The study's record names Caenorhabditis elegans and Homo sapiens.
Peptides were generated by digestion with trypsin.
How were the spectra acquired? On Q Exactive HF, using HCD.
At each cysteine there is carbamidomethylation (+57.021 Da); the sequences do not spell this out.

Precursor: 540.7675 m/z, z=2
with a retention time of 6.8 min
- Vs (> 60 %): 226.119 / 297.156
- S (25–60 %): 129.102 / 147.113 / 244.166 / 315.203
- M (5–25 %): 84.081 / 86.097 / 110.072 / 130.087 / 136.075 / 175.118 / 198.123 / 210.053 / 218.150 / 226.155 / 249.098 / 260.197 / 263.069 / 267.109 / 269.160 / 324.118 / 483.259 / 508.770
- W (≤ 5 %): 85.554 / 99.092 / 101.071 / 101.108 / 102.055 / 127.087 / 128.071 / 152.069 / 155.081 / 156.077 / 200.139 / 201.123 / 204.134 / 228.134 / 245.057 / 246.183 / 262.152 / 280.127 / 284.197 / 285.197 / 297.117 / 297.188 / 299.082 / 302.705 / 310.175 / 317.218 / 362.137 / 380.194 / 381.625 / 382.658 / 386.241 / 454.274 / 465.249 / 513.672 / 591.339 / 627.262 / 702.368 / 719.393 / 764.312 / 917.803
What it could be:
1) M[Oxidation]DVQHHVAK | 99%
Share of listed intensity explained: 31%
Order taken from the database: M1-D2
Explained peaks:
  84.08 immonium K-NH3
  101.07 immonium Q
  101.11 immonium K
  110.07 immonium H
  129.10 y1-H2O
  130.09 y1-NH3
  147.11 y1
  200.14 y2-H2O
  201.12 y2-NH3
  218.15 y2
  245.06 b2-H2O
  263.07 b2
  317.22 y3
  362.14 b3
  382.66 b6²⁺
  454.27 y4
  508.77 p-CH4SO²⁺
  591.34 y5
  627.26 b5
  702.37 y6-NH3
  719.39 y6
  764.31 b6